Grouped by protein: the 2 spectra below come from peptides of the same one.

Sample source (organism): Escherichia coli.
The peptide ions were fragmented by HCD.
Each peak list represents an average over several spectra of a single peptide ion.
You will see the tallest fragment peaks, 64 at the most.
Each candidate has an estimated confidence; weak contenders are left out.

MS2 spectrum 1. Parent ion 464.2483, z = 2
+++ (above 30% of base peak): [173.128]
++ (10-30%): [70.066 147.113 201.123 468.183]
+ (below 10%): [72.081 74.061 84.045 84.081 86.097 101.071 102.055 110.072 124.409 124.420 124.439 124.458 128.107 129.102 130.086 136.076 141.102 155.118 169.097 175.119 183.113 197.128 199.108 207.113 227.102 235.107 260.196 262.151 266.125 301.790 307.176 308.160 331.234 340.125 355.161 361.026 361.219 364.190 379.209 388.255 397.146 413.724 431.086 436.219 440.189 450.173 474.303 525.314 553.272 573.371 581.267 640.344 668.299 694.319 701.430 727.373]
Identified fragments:
72.081 imm(V)
74.061 a1
84.081 imm(K-NH3)
86.097 imm(L/I)
110.072 imm(H)
129.102 y1-H2O
130.086 y1-NH3
147.113 y1
173.128 a2
183.113 b2-H2O
201.123 b2
260.196 y2
266.125 int(HGA)
331.234 y3
340.125 int(SDH)
364.190 y7++
379.209 int(HGAI)
388.255 y4
397.146 int(SDHG)
413.724 y8++
525.314 y5
640.344 y6
668.299 b7
727.373 y7
Match: TVSDHGAIK, probability 0.99

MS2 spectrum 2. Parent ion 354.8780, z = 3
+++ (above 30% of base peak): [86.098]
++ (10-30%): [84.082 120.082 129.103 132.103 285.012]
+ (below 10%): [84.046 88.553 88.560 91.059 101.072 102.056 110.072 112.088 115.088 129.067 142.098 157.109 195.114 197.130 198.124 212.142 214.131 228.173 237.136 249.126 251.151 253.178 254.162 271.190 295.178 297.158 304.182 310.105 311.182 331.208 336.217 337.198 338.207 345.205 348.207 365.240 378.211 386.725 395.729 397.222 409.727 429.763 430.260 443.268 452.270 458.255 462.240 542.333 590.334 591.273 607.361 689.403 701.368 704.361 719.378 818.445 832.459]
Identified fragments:
84.046 imm(E-H2O)
84.082 imm(K-NH3)
86.098 imm(L/I)
102.056 imm(E)
120.082 imm(F)
132.103 y1
228.173 b2
345.205 b6++
409.727 b7++
443.268 int(KKGE)
462.240 int(KGEF)
542.333 b5
689.403 b6
818.445 b7
Match: VKKGEFELL, probability 0.99

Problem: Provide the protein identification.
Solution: Periplasmic beta-glucosidase (bglX, P33363).

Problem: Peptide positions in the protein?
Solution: TVSDHGAIK (284-292), VKKGEFELL (757-765).

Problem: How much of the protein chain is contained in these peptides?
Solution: 18/765 residues (2%).